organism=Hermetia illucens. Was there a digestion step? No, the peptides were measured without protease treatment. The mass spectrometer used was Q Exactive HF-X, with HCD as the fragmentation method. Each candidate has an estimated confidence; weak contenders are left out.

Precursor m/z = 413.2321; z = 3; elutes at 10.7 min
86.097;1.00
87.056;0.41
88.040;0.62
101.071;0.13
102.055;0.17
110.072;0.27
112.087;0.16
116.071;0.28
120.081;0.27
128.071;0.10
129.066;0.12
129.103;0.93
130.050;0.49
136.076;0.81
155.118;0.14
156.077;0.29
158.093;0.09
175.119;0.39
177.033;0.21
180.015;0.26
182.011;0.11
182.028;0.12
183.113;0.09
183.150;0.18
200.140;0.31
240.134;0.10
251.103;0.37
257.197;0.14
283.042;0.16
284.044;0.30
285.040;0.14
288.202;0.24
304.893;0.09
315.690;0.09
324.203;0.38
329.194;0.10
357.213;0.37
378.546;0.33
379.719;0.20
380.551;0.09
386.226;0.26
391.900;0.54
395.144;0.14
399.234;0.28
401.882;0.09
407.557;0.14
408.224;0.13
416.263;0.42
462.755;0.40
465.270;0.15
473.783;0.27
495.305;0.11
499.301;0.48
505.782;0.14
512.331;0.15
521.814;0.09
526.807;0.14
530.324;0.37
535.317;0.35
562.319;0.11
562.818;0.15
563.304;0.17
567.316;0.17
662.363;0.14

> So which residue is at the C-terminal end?
Arginine (R)

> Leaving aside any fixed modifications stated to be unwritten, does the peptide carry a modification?
Yes, the following: oxidation on M6.

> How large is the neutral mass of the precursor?
1236.674 Da, found by subtracting 1.00728 from the m/z and multiplying the difference by 3.

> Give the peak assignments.
175.119 y1 | 288.202 y2 | 416.263 y3 | 563.304 y4 | 505.782 y7²⁺ | 562.319 y8²⁺ | 512.331 b4 | 158.093 y1-NH3 | 399.234 y3-NH3 | 499.301 y4-CH4SO | 662.363 y5-CH4SO | 473.783 y7-CH4SO²⁺ | 530.324 y8-CH4SO²⁺ | 495.305 b4-NH3 | 329.194 b5-H2O²⁺ | 87.056 a1 | 200.140 a2 | 391.900 precursor-CH4SO³⁺ | 407.557 precursor-NH3³⁺ | 86.097 imm(L/I) | 101.071 imm(Q) | 112.087 imm(R-NH3) | 136.076 imm(Y)

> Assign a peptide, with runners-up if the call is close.
NLRKYM(+15.99)QLR
Assignment confidence: 99%